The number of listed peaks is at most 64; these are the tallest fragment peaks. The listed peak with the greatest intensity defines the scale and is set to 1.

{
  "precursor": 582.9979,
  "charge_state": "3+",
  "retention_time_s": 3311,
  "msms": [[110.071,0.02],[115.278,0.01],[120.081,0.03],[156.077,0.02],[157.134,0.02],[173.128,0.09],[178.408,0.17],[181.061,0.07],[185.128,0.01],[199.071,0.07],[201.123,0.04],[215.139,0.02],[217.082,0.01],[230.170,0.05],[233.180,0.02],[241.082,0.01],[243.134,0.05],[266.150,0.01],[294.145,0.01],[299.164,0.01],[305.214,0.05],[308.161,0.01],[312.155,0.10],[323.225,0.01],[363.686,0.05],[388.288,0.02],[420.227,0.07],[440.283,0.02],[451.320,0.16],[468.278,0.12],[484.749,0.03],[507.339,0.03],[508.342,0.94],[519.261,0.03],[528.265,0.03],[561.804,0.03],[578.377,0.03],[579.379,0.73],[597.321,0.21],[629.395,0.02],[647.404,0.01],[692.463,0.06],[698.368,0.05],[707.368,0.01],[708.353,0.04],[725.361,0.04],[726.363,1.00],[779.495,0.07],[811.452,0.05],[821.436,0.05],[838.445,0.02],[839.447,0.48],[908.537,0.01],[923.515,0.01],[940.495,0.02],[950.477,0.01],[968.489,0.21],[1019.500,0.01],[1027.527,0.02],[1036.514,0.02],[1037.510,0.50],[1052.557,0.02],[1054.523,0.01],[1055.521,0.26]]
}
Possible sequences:
  [TMTpro]-YEELQ[Deamidated]SLAGK[TMTpro] (99%)
PTMs: a TMTpro tag on the N-terminus, deamidation on Q5 and a TMTpro tag on K10; Calculated mass: 1745.9697 Da; Precursor mass error: +1.3 ppm; Matched intensity: 83%; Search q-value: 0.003; Protein: Keratin, type II cytoskeletal 8 (KRT8, P05787); Location: 286-295; Residues the ladder does not order: none
Explained peaks: 451.320 y_1 +K[TMTpro], 508.342 y_2 +G, 579.379 y_3 +A, 692.463 y_4 +L, 779.495 y_5 +S, 908.537 y_6 +Q[Deamidated], 468.278 b_1 +[TMTpro]-Y, 597.321 b_2 +E, 726.363 b_3 +E, 839.447 b_4 +L, 968.489 b_5 +Q[Deamidated], 1055.521 b_6 +S, 708.353 b_3-H2O, 821.436 b_4-H2O, 950.477 b_5-H2O, 1037.510 b_6-H2O, 440.283 a_1, 698.368 a_3, 811.452 a_4, 940.495 a_5, 1027.527 a_6, 157.134 internal LA-CO, 173.128 internal SL-CO, 185.128 internal LA, 199.071 internal Q[Deamidated]S-H2O, 201.123 internal SL, 215.139 internal EL-CO, 217.082 internal Q[Deamidated]S, 243.134 internal EL, 305.214 tag ion

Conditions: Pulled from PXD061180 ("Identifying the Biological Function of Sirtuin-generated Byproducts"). Sample: Homo sapiens. Conditions of this sample: strain: HCT116; material: cell lysate; extract: soluble fraction after 48-58 °C heat gradient; multiplexed treatments: water control, O-acetyl-ADP-ribose, ADP-ribose, nicotinamide, NAD, AMP (1 mM each). Enzyme: trypsin. Peptides were fragmented with HCD and the spectra were recorded on Orbitrap Fusion Lumos.